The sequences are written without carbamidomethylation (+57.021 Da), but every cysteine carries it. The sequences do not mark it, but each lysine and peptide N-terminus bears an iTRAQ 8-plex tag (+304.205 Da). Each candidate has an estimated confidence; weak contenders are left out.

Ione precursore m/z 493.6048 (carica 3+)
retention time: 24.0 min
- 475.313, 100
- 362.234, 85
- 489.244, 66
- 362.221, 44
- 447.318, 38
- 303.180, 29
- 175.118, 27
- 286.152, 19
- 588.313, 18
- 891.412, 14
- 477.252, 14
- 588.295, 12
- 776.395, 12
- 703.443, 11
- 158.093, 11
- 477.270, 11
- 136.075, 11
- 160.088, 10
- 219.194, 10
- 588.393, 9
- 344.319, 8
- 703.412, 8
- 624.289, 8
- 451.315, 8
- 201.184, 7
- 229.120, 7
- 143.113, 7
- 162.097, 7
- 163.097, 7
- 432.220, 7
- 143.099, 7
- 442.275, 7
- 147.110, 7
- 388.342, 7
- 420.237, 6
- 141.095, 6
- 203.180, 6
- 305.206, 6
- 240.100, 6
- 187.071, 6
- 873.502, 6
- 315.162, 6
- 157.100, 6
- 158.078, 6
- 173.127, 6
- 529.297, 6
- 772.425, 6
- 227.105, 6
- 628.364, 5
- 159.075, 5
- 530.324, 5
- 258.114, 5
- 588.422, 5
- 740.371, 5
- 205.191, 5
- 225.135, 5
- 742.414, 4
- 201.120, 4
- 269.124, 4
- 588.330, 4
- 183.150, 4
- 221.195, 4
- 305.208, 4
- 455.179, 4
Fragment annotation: {"175.118": "y1 +R", "303.180": "y2 +Q", "432.220": "y3 +E", "489.244": "y4 +G", "588.313": "y5 +V", "776.395": "y7 +ST", "891.412": "y8 +D", "362.234": "b1 +G", "475.313": "b2 +I", "588.393": "b3 +I", "703.443": "b4 +D", "158.093": "y1-NH3", "286.152": "y2-NH3", "873.502": "b6-H2O", "447.318": "a2", "159.075": "internal GE-CO", "187.071": "internal GE", "229.120": "internal ID"}
Sequence: GIIDSTVGEQR
Posterior probability: 99%
Competing matches: nothing close
Mods: only the fixed ones; Molecular formula: C55[13C]7H107N18[15N]O22; Monoisotopic mass: 1477.8043 Da; Bonds covered: 9 of 10; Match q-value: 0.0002; Protein match: Calcium-transporting ATPase (ATP2B4, A0ABI7YRU4); Location: 767-777; Taxon: Felis catus; Observed mass: 1477.793 Da; Residues whose order the peaks leave open: S5-T6

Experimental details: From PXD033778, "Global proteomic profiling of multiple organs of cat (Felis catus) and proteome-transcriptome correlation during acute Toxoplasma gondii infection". Species sampled: Felis catus. Recorded for this sample: time: 7 days post-infection. The peptides come from proteins digested with trypsin. Which instrument? TripleTOF 5600.